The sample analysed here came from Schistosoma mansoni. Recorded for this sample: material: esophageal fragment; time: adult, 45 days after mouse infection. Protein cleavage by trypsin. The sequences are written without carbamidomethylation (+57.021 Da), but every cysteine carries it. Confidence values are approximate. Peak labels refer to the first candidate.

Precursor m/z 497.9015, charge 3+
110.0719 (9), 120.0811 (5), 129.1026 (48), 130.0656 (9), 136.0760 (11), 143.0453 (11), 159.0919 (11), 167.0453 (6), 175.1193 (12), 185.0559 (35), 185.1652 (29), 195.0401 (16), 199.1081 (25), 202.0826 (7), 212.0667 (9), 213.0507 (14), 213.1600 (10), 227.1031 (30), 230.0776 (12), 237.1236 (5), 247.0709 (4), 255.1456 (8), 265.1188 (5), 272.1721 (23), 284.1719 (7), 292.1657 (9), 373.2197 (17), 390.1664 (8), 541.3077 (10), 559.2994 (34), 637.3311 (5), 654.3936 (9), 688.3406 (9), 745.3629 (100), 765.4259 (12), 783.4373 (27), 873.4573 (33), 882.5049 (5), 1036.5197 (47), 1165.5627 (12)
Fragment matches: 175.1193: y1+ +R, 272.1721: y2+ +P, 373.2197: y3+ +T, 559.2994: y4+ +W, 688.3406: y5+ +E, 745.3629: y6+ +G, 873.4573: y7+ +K, 1036.5197: y8+ +Y, 1165.5627: y9+ +E, 230.0776: b2+ +DN, 255.1456: y2-NH3+, 212.0667: b2-H2O+, 213.0507: b2-NH3+, 202.0826: a2+, 199.1081: int TP, 227.1031: int PE, 292.1657: int YK, 390.1664: int PEY, 136.0760: imm Y, 159.0919: imm W
Proposed peptides:
#1 DNPEYKGEWTPR [very strong]
Modified residues: none | Elemental formula: C66H94N18O22 | Share of listed intensity explained: 62% | Bond coverage: 10 of 11 | Observed mass: 1490.683 Da | Order not fixed by the main ion series: D1-N2